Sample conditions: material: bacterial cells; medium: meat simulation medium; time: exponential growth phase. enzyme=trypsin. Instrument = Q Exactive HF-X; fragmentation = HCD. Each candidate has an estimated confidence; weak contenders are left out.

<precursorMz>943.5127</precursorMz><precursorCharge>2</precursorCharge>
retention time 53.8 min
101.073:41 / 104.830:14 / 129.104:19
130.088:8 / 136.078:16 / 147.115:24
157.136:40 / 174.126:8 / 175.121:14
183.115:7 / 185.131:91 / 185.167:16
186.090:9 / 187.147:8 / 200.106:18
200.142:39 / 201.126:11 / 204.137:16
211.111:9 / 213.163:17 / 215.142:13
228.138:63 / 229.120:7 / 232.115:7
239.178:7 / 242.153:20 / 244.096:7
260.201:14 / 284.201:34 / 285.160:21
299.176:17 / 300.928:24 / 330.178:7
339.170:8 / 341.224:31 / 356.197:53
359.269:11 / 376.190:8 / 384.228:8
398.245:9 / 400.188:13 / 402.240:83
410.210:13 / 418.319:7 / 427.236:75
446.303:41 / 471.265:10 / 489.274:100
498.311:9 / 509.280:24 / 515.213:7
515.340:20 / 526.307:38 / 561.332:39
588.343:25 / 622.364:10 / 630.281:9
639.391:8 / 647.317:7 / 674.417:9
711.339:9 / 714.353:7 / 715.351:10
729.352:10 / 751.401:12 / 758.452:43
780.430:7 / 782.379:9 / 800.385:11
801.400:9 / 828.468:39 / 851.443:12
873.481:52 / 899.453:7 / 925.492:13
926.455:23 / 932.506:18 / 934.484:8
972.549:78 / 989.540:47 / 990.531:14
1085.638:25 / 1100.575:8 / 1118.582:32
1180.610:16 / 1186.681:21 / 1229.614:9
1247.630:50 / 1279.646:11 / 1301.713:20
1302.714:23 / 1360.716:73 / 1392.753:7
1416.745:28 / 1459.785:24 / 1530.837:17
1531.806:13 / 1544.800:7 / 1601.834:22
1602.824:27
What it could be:
  NLQAVLEEGGSNLN(+0.98)SVIK | near certain
Elemental formula: C80H136N22O30; Share of listed intensity explained: 39%; Bonds covered: 13 of 17; Protein: RidA family protein (RAK27_03650, A0AAW9JT25); Protein's organism: Carnobacterium maltaromaticum; Measured neutral mass: 1885.011 Da; Residues whose order the peaks leave open: N1-L2, G9-N12
Peak annotations:
y1+	147.115
y2+	260.201
y3+	359.269
y4+	446.303
y5+	561.332
y6+	674.417
y10+	989.540
y11+	1118.582
y12+	1247.630
y13+	1360.716
y14+	1459.785
b2+	228.138
b3+	356.197
b4+	427.236
b5+	526.307
b6+	639.391
y1-H2O+	129.104
y1-NH3+	130.088
y11-H2O+	1100.575
y12-H2O+	1229.614
b2-NH3+	211.111
b3-NH3+	339.170
b4-NH3+	410.210
b5-NH3+	509.280
b6-NH3+	622.364
a2+	200.142
a5+	498.311
int(EGG)	244.096
int(AVL)	284.201
int(QAV)	299.176
imm Q	101.073